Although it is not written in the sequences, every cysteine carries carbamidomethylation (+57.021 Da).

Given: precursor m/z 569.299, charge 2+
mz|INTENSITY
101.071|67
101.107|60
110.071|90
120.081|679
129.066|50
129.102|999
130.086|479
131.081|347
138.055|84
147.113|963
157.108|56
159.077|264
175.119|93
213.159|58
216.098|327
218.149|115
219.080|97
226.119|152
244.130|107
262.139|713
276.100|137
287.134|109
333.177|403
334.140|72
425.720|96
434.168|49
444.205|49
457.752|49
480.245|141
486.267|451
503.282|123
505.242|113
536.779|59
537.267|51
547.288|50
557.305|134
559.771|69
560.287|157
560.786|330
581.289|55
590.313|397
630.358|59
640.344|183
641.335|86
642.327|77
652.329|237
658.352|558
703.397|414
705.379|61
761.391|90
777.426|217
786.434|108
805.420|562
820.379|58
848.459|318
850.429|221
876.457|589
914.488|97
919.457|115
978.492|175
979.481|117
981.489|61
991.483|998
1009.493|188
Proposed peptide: RLTDATFADK [confident]
Calculated mass: 1136.5826 Da
Matched intensity: 66%
Bond coverage: 7 of 9
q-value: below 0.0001
Observed mass: 1136.583 Da
Peak identities: 101.107 = imm(K), 120.081 = imm(F), 129.102 = y1-H2O, 130.086 = y1-NH3, 147.113 = y1, 244.130 = y2-H2O, 262.139 = y2, 333.177 = y3, 334.140 = internal FAD, 480.245 = y4, 486.267 = b4, 557.305 = b5, 560.287 = precursor-H2O++, 560.786 = precursor-NH3++, 581.289 = y5, 630.358 = a6, 640.344 = b6-H2O, 652.329 = y6, 658.352 = b6, 777.426 = a7, 805.420 = b7, 848.459 = a8, 876.457 = b8, 981.489 = y9, 991.483 = b9

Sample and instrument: Digestion: trypsin. MS2 spectra: HCD, acquired on Orbitrap Exploris 480.